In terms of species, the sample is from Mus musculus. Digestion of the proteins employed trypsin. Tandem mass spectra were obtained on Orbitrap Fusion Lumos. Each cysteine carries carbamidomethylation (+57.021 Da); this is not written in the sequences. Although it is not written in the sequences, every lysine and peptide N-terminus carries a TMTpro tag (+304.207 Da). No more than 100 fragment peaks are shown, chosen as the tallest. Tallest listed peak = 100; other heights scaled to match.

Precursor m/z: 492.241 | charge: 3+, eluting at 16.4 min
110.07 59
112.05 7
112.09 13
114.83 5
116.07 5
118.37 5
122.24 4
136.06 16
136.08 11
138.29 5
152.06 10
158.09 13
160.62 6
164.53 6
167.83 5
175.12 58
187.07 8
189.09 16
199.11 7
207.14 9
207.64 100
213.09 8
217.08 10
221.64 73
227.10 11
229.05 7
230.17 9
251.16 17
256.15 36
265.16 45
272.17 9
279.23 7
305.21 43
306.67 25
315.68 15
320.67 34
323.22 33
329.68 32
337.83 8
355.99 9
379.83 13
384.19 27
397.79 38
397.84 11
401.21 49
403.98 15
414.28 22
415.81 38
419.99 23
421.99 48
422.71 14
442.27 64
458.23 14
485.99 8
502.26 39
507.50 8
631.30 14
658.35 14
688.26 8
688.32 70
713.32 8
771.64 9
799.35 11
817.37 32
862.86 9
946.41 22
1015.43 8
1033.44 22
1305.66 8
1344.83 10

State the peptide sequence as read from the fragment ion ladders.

Neutral mass 1473.701 Da (precursor m/z 492.241, 3+).

We read the y series from the C-terminus, starting from water plus a proton (19.018):
y1 175.12: +156.10 = R
y3 401.21: +226.09 = a gap consistent with E + P
y4 502.26: +101.05 = T
y5 631.30: +129.04 = E
y6 688.32: +57.02 = G
y7 817.37: +129.05 = E
y8 946.41: +129.04 = E
y9 1033.44: +87.03 = S
Last y ion to MH+: 441.27 = H with the terminal +304.21

Series: b; read from: N-terminus; start: a proton (1.007):
b1 442.27: +441.26 = H with the terminal +304.21
b3 658.35: +216.08 = a gap consistent with D + T, or E + S

The steps fix HSEEGET<226.09>R, where a mass stands for residues that they leave open.

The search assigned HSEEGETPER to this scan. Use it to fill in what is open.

226.09: PE, 226.095 by calculation
Calculated mass 1473.702 Da; observed 1473.701 Da.

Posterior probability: 99%
Ion assignments:
  110.07 immonium H
  112.09 immonium R-NH3
  158.09 y1-NH3
  175.12 y1
  187.07 internal-EG
  189.09 internal-SE-CO
  199.11 internal-TP
  217.08 internal-SE
  221.64 b1++
  227.10 internal-PE
  256.15 b2-H2O++
  265.16 b2++
  305.21 tag ion
  320.67 b3-H2O++
  329.68 b3++
  384.19 y3-NH3
  401.21 y3
  414.28 a1
  422.71 b5++
  442.27 b1
  502.26 y4
  631.30 y5
  658.35 b3
  688.32 y6
  799.35 y7-H2O
  817.37 y7
  946.41 y8
  1015.43 y9-H2O
  1033.44 y9